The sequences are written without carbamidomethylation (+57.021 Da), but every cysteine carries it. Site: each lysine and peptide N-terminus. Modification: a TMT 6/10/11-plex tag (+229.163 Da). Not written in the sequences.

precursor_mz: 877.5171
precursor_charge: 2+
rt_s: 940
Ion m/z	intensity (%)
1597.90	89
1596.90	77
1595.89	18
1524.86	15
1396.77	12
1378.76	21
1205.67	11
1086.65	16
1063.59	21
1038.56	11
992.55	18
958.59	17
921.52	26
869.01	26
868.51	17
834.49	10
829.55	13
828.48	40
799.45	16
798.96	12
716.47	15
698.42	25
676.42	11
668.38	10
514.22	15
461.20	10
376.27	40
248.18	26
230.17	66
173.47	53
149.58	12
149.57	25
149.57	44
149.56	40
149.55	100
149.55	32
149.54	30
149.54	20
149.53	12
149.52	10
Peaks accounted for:
230.17 cleaved tag
376.27 y1
668.38 y3
698.42 y7++
716.47 b2
829.55 b3
868.51 parent-H2O++
869.01 parent-NH3++
958.59 b4
1038.56 y6
1086.65 b5
1378.76 b7
What it could be:
- EKLEQYEK [very strong]
PTMs: only the fixed ones
Chemical formula: C71[13C]12H135N14[15N]3O23
Monoisotopic mass: 1753.0230 Da
Error: -1.9 ppm
Precursor neutral mass: 1753.020 Da

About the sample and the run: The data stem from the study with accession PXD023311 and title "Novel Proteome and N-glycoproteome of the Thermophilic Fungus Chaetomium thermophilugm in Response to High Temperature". Sample species: Thermochaetoides thermophila. Sample conditions: strain: CGMCC 3.17990; material: mycelium; medium: CCM medium; time: 3 days growth; temperature: 30, 50 and 55 °C mixed in one TMT set; fraction: 13. Cleavage enzyme: trypsin. The instrument was Q Exactive Plus, and the fragmentation method was HCD.